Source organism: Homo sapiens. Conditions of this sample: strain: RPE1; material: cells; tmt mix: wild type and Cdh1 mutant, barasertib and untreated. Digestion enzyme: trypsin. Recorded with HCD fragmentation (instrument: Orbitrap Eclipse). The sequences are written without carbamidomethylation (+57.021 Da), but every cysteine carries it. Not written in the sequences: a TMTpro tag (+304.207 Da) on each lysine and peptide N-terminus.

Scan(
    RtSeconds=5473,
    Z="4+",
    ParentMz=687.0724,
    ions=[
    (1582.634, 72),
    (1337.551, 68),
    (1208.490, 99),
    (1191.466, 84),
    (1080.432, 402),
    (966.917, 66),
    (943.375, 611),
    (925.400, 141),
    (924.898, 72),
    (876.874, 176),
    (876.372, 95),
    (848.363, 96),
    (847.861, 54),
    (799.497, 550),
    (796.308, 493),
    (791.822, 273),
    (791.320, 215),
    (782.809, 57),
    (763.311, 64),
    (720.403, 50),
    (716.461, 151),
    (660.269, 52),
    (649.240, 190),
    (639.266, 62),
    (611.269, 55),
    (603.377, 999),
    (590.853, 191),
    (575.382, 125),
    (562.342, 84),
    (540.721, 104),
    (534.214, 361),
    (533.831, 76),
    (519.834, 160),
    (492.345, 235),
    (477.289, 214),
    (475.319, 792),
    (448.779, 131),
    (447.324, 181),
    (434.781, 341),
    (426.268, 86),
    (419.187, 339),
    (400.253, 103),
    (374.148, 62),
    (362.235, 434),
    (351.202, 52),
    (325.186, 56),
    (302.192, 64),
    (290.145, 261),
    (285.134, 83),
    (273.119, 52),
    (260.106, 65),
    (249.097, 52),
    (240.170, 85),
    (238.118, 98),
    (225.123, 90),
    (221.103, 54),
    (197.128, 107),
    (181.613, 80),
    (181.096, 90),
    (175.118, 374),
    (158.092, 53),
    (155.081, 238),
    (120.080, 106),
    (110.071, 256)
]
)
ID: GLQLT[Phospho]PGIGGMQQHFFDDEDR - almost certain, 99%
Modified residues: phosphorylation on T5; Theoretical neutral mass: 2744.2590 Da; Error: +0.5 ppm; Bonds covered: 17 of 20; Protein: Nucleoprotein TPR (TPR, P12270); Protein's organism: Homo sapiens
Annotated peaks: H immonium 110.071, F immonium 120.080, int(PG) 155.081, y(1)-17 158.092, y(1) 175.118, int(MQ) 260.106, y(2)-17 273.119, int(HF) 285.134, y(2) 290.145, int(PGIG) 325.186, b(1) 362.235, int(GGMQ) 374.148, y(3) 419.187, a(2) 447.324, b(2) 475.319, y(4) 534.214, y(8)(2+) 540.721, a(3) 575.382, b(3) 603.377, y(5) 649.240, y(10)-17(2+) 660.269, b(4) 716.461, y(13)-17(2+) 782.809, y(13)(2+) 791.320, y(13)(2+) isotope 791.822, y(6) 796.308, b(5)-98 799.497, y(14)(2+) 847.861, y(14)(2+) isotope 848.363, y(15)(2+) 876.372, y(15)(2+) isotope 876.874, y(16)(2+) 924.898, y(16)(2+) isotope 925.400, y(7) 943.375, y(8) 1080.432, y(9)-17 1191.466, y(9) 1208.490